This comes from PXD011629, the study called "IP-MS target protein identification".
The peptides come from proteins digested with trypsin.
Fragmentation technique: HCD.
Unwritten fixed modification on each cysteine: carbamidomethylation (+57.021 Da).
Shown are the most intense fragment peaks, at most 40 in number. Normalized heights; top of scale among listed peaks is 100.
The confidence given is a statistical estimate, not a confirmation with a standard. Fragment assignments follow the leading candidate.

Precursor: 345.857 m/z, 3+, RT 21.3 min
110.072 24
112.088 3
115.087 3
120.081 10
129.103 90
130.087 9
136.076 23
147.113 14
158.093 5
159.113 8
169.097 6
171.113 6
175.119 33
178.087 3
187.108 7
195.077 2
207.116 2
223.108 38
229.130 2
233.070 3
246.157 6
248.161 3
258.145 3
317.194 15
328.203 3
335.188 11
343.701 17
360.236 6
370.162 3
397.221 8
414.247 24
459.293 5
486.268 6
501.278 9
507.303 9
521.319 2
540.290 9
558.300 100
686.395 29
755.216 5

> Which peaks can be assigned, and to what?
175.12 = y1, 246.16 = y2, 317.19 = y3, 414.25 = y4, 501.28 = y5, 558.30 = y6, 686.40 = y7, 343.70 = y7²⁺, 187.11 = b2, 158.09 = y1-NH3, 229.13 = y2-NH3, 397.22 = y4-NH3, 540.29 = y6-H2O, 335.19 = y7-NH3²⁺, 169.10 = b2-H2O, 159.11 = a2, 112.09 = imm. R-NH3, 136.08 = imm. Y

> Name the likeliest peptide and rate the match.
1. VSYKGSPAAR, 0.99

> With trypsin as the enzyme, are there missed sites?
Yes: after K4 (1 in all).